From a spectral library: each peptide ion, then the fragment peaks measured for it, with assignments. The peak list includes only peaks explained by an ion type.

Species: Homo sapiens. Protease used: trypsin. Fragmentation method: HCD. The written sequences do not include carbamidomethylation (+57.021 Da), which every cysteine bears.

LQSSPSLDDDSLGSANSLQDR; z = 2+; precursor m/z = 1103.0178
175.119 = 20 y(1)
185.091 = 7 int(SP)
225.123 = 16 b(2)-NH3
242.149 = 66 b(2)
290.146 = 18 y(2)
311.171 = 18 b(3)-H2O
329.181 = 17 b(3)
398.202 = 22 b(4)-H2O
413.202 = 18 int(PSLD)
418.204 = 32 y(3)
528.230 = 8 int(PSLDD)
531.285 = 10 y(4)
618.318 = 24 y(5)
643.257 = 18 int(PSLDDD)
732.359 = 28 y(6)
803.396 = 32 y(7)
886.405 = 7 y(17)-H2O^2+
890.426 = 37 y(8)
895.409 = 88 y(17)^2+
947.452 = 100 y(9)
982.446 = 7 y(19)^2+
1060.525 = 32 y(10)
1147.563 = 32 y(11)
1262.591 = 18 y(12)
1377.629 = 33 y(13)
1492.641 = 49 y(14)
1692.765 = 7 y(16)
1789.826 = 51 y(17)
Certainty: 99%